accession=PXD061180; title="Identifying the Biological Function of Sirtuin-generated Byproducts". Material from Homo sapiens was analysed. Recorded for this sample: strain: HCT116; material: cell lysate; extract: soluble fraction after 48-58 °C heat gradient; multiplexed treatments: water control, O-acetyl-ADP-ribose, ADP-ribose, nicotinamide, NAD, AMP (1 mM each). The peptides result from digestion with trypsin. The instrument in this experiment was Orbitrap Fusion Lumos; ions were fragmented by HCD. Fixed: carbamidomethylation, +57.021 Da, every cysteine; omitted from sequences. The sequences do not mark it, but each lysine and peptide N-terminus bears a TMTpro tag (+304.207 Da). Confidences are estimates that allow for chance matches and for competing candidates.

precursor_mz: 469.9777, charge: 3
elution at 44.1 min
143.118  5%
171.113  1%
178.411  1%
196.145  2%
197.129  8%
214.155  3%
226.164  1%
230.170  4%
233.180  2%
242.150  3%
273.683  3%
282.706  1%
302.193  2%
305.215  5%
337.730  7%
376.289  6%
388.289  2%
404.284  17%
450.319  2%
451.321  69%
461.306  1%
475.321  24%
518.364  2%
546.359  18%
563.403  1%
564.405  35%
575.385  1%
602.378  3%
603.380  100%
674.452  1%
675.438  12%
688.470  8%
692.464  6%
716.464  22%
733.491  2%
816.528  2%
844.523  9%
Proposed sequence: VAAGLQIK
Probability: 99%
Mods: only the fixed ones
Formula: C52[13C]14H116N12[15N]4O16
Mass error: +0.5 ppm
Share of listed intensity explained: 89%
Backbone bonds with an ion: 7 of 7
Protein: Importin subunit beta-1 (KPNB1, Q14974)
Species: Homo sapiens
Precursor neutral mass: 1406.911 Da
Residues the ladder does not order: none
Ion assignments: y1 = 451.321, y1++ = 226.164, y2 = 564.405, y2++ = 282.706, y3 = 692.464, b1 = 404.284, b2 = 475.321, b3 = 546.359, b4 = 603.380, b5 = 716.464, b6 = 844.523, y3-H2O = 674.452, y3-NH3 = 675.438, a1 = 376.289, a3 = 518.364, a4 = 575.385, a5 = 688.470, a6 = 816.528, int GL-CO = 143.118, int GL = 171.113, int LQ-CO = 214.155, int LQ = 242.150, intact tag = 305.215